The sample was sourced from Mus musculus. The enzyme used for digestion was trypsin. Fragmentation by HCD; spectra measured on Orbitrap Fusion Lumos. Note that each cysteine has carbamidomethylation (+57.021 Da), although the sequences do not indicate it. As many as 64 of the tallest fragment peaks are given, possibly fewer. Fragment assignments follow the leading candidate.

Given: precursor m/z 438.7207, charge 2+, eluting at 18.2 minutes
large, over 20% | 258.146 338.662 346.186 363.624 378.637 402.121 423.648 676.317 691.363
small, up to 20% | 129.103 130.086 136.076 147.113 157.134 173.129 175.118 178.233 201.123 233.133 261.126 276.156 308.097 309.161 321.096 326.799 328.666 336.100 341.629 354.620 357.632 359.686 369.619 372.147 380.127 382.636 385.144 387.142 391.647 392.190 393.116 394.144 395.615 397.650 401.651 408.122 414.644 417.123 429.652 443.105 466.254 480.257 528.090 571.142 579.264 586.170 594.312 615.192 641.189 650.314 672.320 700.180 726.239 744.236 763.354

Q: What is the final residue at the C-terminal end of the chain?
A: Lysine, i.e. K.

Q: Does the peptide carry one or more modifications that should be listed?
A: No.

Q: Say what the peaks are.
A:
ion	m/z
y1	147.11
y2	276.16
y5	579.26
y6	676.32
y6++	338.66
y7	763.35
b2	201.12
y1-H2O	129.10
y1-NH3	130.09
y2-H2O	258.15
a2	173.13

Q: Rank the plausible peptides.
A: LSPSSEEK 0.98

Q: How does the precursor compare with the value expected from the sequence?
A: The calculated m/z equals 438.7191; accordingly, the error equals +3.7 ppm.

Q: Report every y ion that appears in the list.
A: y1, y2, y5, y6 and y7.

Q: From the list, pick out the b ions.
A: b2.